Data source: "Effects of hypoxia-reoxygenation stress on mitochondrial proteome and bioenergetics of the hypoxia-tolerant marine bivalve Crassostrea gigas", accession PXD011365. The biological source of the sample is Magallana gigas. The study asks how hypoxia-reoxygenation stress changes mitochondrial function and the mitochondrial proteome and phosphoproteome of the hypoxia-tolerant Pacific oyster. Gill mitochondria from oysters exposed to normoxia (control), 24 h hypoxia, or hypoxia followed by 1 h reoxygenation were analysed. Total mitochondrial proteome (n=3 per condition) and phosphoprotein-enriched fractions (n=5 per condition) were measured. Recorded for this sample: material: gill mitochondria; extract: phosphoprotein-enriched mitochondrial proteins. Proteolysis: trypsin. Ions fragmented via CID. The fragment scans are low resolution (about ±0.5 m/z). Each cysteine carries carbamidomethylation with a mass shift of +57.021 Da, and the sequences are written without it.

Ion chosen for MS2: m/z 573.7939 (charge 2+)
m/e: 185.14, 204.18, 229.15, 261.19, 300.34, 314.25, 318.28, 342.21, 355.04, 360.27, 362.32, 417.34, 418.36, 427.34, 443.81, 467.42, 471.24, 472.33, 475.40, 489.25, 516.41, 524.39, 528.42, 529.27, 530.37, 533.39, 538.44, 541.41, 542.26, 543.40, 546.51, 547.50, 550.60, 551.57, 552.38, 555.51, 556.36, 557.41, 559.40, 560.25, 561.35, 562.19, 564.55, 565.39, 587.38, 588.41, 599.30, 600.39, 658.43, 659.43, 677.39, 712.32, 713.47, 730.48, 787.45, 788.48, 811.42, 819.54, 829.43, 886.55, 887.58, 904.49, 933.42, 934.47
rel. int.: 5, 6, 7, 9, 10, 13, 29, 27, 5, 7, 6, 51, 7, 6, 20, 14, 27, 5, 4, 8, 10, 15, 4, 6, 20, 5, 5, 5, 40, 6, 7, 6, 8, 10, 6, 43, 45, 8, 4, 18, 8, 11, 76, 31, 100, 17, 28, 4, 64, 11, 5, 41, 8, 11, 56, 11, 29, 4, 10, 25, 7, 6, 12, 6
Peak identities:
204.18  y2
261.19  b2
318.28  y3
342.21  b3-H2O
360.27  b3
417.34  y4
418.36  y4+i
443.81  y9²⁺
471.24  b4-H2O
472.33  b4-H2O+i
489.25  b4
530.37  y5
542.26  b5-H2O
543.40  b5-H2O+i
560.25  b5
561.35  b5+i
564.55  precursor-H2O²⁺
587.38  y6
588.41  y6+i
599.30  b6-H2O
600.39  b6-H2O+i
658.43  y7
659.43  y7+i
712.32  b7-H2O
713.47  b7-H2O+i
730.48  b7
787.45  y8
788.48  y8+i
811.42  b8-H2O
829.43  b8
886.55  y9
887.58  y9+i
Proposed sequence: EMVEAGLVNGK [near certain]
Modifications: none; Formula: C48H83N13O17S; Calculated mass: 1145.5751 Da; Mass error: -1.6 ppm; Matched intensity: 70%; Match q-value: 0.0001; Observed mass: 1145.573 Da; Order not shown by the fragments: E1-M2, G10-K11